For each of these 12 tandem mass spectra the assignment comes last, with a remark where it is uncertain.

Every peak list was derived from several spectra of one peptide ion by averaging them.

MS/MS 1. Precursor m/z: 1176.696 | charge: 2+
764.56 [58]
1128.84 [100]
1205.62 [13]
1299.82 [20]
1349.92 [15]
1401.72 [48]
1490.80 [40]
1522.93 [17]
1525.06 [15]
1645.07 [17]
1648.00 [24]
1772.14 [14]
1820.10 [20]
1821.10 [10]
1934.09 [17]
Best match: [iTRAQ8plex]-DITLQEAETIAVSILK[iTRAQ8plex] (0.60)
Interpreted peaks: y4 764.56, b10-NH3 1401.72, a13 1648.00, b14-NH3 1772.14, y14 1820.10, y14 M+1 1821.10

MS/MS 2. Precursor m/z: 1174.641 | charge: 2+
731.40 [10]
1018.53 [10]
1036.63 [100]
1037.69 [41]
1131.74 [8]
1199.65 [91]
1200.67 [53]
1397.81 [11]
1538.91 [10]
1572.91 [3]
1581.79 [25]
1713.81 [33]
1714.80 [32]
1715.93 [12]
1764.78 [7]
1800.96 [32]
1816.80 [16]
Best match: [iTRAQ8plex]-QVEEFYVITWNSPK[iTRAQ8plex] (0.90)
Share of listed intensity explained: 91%
Interpreted peaks: y4-H2O 731.40, y6-H2O 1018.53, y6 1036.63, y6 M+1 1037.69, y7-H2O 1131.74, b7 1199.65, b7 M+1 1200.67, b10-H2O 1581.79, b11 1713.81, b11 M+1 1714.80, b12 1800.96, y12 1816.80

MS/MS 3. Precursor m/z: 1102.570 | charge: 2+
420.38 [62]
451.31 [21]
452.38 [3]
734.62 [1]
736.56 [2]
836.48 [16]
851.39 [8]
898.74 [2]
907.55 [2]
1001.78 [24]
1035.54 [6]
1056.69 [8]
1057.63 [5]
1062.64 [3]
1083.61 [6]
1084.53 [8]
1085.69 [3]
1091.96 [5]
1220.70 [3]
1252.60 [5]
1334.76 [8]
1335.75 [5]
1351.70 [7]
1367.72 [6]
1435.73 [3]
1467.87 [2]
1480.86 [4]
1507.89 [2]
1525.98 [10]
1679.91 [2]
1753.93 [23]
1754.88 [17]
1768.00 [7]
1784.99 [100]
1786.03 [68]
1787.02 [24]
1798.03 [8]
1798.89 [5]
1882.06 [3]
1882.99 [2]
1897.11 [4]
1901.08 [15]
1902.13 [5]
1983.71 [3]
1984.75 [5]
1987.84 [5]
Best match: [iTRAQ8plex]-DPYPEEIASQFGDK[iTRAQ8plex] (0.90)
Share of listed intensity explained: 60%
From protein: Probable pterin-4-alpha-carbinolamine dehydratase, chloroplastic (ATP1, Q9LU63)
Interpreted peaks: b1 420.38, y1 451.31, y1 M+1 452.38, b6 1035.54, y7 1056.69, y7 M+1 1057.63, y11-NH3 1507.89, b13 1753.93, b13 M+1 1754.88, y13-NH3 1768.00, y13 1784.99, y13 M+1 1786.03

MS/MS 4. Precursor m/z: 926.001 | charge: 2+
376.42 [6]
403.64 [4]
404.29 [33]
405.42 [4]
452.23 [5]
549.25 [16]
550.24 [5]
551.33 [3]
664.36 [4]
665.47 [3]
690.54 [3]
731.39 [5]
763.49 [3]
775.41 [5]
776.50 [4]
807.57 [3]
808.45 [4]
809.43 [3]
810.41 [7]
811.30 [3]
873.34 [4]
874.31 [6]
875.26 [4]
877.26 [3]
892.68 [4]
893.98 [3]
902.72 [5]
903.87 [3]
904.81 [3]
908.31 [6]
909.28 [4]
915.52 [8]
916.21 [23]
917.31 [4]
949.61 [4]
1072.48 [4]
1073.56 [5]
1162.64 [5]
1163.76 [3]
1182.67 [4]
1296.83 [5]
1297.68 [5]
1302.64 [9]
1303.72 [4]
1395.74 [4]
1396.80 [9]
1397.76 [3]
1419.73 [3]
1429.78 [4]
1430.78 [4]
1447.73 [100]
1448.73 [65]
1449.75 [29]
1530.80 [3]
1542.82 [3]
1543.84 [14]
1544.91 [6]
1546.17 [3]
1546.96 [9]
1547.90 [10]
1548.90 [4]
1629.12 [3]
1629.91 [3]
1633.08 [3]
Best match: [iTRAQ8plex]-VPTSNVSVVDLTC[Carbamidomethyl]R (0.90)
Share of listed intensity explained: 52%
From protein: Glyceraldehyde-3-phosphate dehydrogenase GAPCP1, chloroplastic (GAPCP1, Q9SAJ6)
Interpreted peaks: a1 376.42, b1 404.29, b1 M+1 405.42, y4 549.25, y4 M+1 550.24, y5 664.36, y6 763.49, a5 775.41, y8 949.61, y10 1162.64, y10 M+1 1163.76, b10 1302.64, b10 M+1 1303.72, y13-H2O 1429.78, y13-NH3 1430.78, y13 1447.73, y13 M+1 1448.73

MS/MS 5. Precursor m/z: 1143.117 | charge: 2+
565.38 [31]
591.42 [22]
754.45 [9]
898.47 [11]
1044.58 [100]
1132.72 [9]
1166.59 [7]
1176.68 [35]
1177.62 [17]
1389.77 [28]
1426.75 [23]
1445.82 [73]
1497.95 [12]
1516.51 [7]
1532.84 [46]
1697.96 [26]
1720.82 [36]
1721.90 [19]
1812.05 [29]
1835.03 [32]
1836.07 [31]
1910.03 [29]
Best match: [iTRAQ8plex]-AVDYSGPSLSYYINK[iTRAQ8plex] (0.90)
Share of listed intensity explained: 60%
From protein: Protein MAINTENANCE OF PSII UNDER HIGH LIGHT 1 (MPH1, Q9FL44)
Interpreted peaks: y2 565.38, a9 1166.59, b9-H2O 1176.68, b9-H2O M+1 1177.62, b11-H2O 1426.75, y10 1445.82, y11 1532.84, b13 1720.82, b13 M+1 1721.90, b14 1835.03, b14 M+1 1836.07, y14 1910.03

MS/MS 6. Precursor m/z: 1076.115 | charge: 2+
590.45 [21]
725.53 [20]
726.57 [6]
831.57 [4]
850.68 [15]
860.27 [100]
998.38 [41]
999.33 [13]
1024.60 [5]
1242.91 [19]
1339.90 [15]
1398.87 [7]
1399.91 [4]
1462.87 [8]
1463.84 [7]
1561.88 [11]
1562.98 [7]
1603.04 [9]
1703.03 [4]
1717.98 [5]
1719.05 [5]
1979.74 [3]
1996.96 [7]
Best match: [iTRAQ8plex]-EVGYPVVVRPSYVLGGR (0.90)
Share of listed intensity explained: 29%
From protein: Carbamoyl phosphate synthase arginine-specific large chain, chloroplastic (CARB, Q42601)
Interpreted peaks: b3 590.45, a4 725.53, y8-NH3 831.57, y16-H2O++ or b5 850.68, y13 1398.87, y13 M+1 1399.91, y14 1561.88, y14 M+1 1562.98, y16 1717.98, y16 M+1 1719.05

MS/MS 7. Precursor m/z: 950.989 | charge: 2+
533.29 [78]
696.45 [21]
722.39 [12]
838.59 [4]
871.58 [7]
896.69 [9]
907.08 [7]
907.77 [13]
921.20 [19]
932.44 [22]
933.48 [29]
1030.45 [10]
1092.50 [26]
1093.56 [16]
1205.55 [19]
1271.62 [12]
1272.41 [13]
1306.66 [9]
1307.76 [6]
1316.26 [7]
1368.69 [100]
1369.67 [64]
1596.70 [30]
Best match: [iTRAQ8plex]-IDYLC[Carbamidomethyl]SHLC[Carbamidomethyl]FLR (0.90)
Share of listed intensity explained: 68%
From protein: Myrosinase 2 (TGG2, Q9C5C2)
Interpreted peaks: b2 533.29, b3 696.45, y7 932.44, y8 1092.50, y8 M+1 1093.56, y9 1205.55, b8 1306.66, b8 M+1 1307.76, y10 1368.69, y10 M+1 1369.67

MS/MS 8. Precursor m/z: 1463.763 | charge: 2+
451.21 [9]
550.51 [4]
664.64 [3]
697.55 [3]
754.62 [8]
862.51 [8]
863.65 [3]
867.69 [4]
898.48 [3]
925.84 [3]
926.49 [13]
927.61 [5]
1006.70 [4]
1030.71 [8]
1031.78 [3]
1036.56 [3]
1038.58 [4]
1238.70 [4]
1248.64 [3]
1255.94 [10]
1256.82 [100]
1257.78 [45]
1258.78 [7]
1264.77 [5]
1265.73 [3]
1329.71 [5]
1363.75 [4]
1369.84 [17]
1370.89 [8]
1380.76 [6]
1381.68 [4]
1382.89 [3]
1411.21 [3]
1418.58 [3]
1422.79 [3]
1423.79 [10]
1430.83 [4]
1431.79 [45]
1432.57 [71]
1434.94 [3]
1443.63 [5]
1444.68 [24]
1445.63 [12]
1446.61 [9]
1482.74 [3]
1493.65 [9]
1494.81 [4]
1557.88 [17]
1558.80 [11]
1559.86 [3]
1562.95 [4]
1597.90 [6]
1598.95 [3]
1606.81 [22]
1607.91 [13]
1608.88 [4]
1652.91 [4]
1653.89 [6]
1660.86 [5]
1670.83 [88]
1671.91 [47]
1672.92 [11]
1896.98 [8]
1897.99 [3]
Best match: [iTRAQ8plex]-VFIM[Oxidation]DNC[Carbamidomethyl]EDIIPEYLGFVK[iTRAQ8plex] (0.99)
Share of listed intensity explained: 61%
Interpreted peaks: y1 451.21, y2 550.51, b3 664.64, y3 697.55, y4 754.62, y5 867.69, a5 898.48, b5 926.49, b5 M+1 927.61, y6 1030.71, y6 M+1 1031.78, y8-H2O 1238.70, y8 1256.82, y8 M+1 1257.78, b8 1329.71, y9 1369.84, y9 M+1 1370.89, b9 1444.68, b9 M+1 1445.63, b10 1557.88, b10 M+1 1558.80, y11 1597.90, y11 M+1 1598.95, b11-H2O 1652.91, b11-NH3 1653.89, b11 1670.83, b11 M+1 1671.91, b13 1896.98, b13 M+1 1897.99

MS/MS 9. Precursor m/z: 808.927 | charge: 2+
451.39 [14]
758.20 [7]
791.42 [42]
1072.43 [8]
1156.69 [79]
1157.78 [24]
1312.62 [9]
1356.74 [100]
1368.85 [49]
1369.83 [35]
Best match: [iTRAQ8plex]-LQAFTGAYAELE (0.60)
Interpreted peaks: b8 1156.69, b8 M+1 1157.78, b10 1356.74

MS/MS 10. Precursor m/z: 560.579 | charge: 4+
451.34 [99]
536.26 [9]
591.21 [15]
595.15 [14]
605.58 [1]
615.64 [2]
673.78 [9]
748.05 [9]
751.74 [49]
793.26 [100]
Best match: [iTRAQ8plex]-IVVIPDHYIFTADK[iTRAQ8plex] (0.60)
Interpreted peaks: y1 451.34, b10++ 751.74, b11-H2O++ 793.26

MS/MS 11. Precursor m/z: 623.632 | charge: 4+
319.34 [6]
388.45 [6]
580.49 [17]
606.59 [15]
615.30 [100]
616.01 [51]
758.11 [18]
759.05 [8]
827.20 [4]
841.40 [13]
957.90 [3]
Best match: [iTRAQ8plex]-VLLTVK[iTRAQ8plex]PQYGFGEK[iTRAQ8plex] (0.90)
Share of listed intensity explained: 62%
From protein: Peptidyl-prolyl cis-trans isomerase FKBP62 (FKBP62, Q38931)
Interpreted peaks: y3++ 319.34, y2 580.49, y8-H2O++ 606.59, y8++ 615.30, y5 841.40

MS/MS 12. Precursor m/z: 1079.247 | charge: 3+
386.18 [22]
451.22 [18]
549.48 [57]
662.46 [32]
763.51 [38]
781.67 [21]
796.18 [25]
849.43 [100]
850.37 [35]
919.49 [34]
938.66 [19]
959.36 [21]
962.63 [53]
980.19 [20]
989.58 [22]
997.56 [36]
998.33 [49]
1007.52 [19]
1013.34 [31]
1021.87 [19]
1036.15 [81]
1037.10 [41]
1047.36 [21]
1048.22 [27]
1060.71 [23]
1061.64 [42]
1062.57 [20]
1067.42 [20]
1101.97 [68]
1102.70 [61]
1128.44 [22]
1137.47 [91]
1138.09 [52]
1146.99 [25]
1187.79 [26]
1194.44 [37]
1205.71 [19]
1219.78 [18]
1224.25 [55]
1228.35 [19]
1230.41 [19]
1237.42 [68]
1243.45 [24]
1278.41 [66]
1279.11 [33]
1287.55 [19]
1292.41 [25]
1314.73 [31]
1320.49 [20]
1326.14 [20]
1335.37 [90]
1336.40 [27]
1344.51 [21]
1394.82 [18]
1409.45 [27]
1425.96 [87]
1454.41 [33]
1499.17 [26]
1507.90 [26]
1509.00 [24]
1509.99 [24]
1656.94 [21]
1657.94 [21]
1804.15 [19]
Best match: [iTRAQ8plex]-DLEQNAVLNELIFALQSNGVTLYGGPR (0.90)
Share of listed intensity explained: 31%
From protein: Delta-1-pyrroline-5-carboxylate synthase A (P5CSA, P54887)
Interpreted peaks: y4 386.18, y5 549.48, y6 or b3 662.46, y7 763.51, y15-H2O++ 781.67, y9 919.49, b17++ 1101.97, b8 or b19++ 1187.79, b20-H2O++ 1228.35, b20++ 1237.42, y24++ or b21++ 1287.55, b22-H2O++ 1335.37, b22++ 1344.51, b23++ 1425.96, b24++ 1454.41, b12 1656.94, b12 M+1 1657.94, b13 1804.15

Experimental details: The sample originates from Arabidopsis thaliana. Precursors were fragmented using CID. Fragment tolerance: 0.5 m/z.